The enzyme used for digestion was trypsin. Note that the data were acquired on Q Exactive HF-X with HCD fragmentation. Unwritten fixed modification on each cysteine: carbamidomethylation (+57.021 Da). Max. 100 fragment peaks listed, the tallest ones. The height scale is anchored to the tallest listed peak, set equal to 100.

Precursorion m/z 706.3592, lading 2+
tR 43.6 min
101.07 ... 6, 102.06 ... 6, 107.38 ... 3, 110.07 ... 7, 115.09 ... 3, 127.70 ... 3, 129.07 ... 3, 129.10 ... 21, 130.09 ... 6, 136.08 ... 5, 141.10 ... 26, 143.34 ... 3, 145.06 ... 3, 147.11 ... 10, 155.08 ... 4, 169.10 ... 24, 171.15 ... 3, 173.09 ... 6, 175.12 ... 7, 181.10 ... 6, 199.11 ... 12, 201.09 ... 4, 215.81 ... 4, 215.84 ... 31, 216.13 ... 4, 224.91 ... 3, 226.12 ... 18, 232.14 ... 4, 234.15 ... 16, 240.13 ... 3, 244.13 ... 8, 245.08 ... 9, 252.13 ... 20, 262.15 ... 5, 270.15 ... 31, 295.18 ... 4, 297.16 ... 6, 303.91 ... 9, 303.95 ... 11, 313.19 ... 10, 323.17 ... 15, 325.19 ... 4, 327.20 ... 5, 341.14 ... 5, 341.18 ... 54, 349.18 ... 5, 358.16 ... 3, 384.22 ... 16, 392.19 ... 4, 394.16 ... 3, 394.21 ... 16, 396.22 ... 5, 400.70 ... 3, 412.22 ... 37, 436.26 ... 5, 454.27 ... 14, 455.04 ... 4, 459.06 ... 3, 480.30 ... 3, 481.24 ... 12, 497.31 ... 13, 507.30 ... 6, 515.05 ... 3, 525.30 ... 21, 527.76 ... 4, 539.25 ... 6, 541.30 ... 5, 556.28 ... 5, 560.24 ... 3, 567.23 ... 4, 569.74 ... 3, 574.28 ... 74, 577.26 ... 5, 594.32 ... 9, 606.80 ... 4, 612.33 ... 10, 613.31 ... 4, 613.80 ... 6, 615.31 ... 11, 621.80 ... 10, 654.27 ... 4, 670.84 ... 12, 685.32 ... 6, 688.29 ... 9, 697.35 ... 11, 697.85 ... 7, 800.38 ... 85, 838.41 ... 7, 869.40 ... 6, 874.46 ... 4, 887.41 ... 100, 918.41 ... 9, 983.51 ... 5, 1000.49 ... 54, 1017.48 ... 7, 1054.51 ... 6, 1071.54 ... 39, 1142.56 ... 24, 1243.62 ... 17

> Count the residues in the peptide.
The peptide has 14 residues.

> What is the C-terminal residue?
Lysine (K)

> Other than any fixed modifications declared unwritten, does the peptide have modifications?
No modifications to list.

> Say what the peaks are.
m/z 887.41: y8+
m/z 800.38: y7+
m/z 574.28: y5+
m/z 1000.49: y9+
m/z 341.18: b4+
m/z 1071.54: y10+
m/z 412.22: b5+
m/z 270.15: b3+
m/z 141.10: a2+
m/z 169.10: b2+
m/z 1142.56: y11+
m/z 129.10: y1-H2O+
m/z 525.30: b6+
m/z 252.13: b3-H2O+
m/z 226.12: int(PQ)
m/z 1243.62: y12+
m/z 394.21: b5-H2O+
m/z 234.15: y2+
m/z 384.22: a5+
m/z 323.17: b4-H2O+
m/z 454.27: int(PTAAL)
m/z 497.31: a6+
m/z 199.11: int(PT)
m/z 670.84: y13++
m/z 697.35: p-H2O++
m/z 147.11: y1+
m/z 612.33: b7+
m/z 313.19: a4+
m/z 594.32: b7-H2O+
m/z 244.13: int(TAA)
m/z 697.85: p-NH3++
m/z 101.07: imm Q
m/z 173.09: int(TA)
m/z 685.32: y6-H2O+
m/z 613.80: y12-NH3++
m/z 102.06: imm E
m/z 869.40: y8-H2O+
m/z 181.10: int(PT-H2O)
m/z 1054.51: y10-NH3+
m/z 130.09: y1-NH3+
m/z 341.14: int(PQD)
m/z 349.18: y3+
m/z 556.28: y5-H2O+
m/z 541.30: int(PTAALS)
m/z 654.27: int(PEPQDS)
m/z 527.76: y10-NH3++
m/z 155.08: int(TA-H2O)
m/z 216.13: y2-H2O+
m/z 400.70: y7++

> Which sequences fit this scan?
APTAALSPEPQDSK (prob. 0.99)

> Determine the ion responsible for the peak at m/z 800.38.
The peak at m/z 800.38 belongs to y7+, i.e. the last 7 residues (PEPQDSK), charge 1+.

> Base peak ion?
Assignment for m/z 887.41: y8+, i.e. the last 8 residues (SPEPQDSK), charge 1+.

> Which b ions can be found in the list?
b2, b3, b4, b5, b6 and b7.

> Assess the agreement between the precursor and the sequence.
The calculated m/z comes out at 706.3568, for an error of +3.4 ppm.